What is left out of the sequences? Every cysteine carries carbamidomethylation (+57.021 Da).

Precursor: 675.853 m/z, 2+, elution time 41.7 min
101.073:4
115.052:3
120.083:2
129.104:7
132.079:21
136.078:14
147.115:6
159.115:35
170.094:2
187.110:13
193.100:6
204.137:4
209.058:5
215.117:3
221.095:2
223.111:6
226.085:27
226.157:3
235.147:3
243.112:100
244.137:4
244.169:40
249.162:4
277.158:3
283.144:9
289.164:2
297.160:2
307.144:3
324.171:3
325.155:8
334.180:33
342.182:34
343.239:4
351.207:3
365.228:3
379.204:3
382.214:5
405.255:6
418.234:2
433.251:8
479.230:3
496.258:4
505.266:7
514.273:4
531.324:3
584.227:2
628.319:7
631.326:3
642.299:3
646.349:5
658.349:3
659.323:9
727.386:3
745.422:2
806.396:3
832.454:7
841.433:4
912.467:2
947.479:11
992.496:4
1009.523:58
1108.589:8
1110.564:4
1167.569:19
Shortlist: {"NQVPANVNYFGK": 0.99}
Modified residues: none
Elemental formula: C61H91N17O18
Calculated monoisotopic mass: 1349.6728 Da
Bonds covered: 10 of 11
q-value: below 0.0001
Interpreted peaks: 101.073 (Q immonium); 120.083 (F immonium); 129.104 (y1-18); 136.078 (Y immonium); 147.115 (y1); 187.110 (y2-17); 204.137 (y2); 215.117 (a2); 226.085 (b2-17); 243.112 (b2); 283.144 (PAN internal); 324.171 (b3-18); 325.155 (b3-17); 334.180 (y3-17); 342.182 (b3); 351.207 (y3); 382.214 (VPAN internal); 496.258 (y4-18); 505.266 (y9^2); 514.273 (y4); 628.319 (y5); 659.323 (PANVNY internal); 727.386 (y6); 841.433 (y7); 912.467 (y8); 992.496 (y9-17); 1009.523 (y9); 1108.589 (y10)

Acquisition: Recorded for this sample: material: bacterial cells; medium: meat simulation medium; time: exponential growth phase. Protease: trypsin. Tandem mass spectra were obtained on Q Exactive HF-X by means of HCD fragmentation.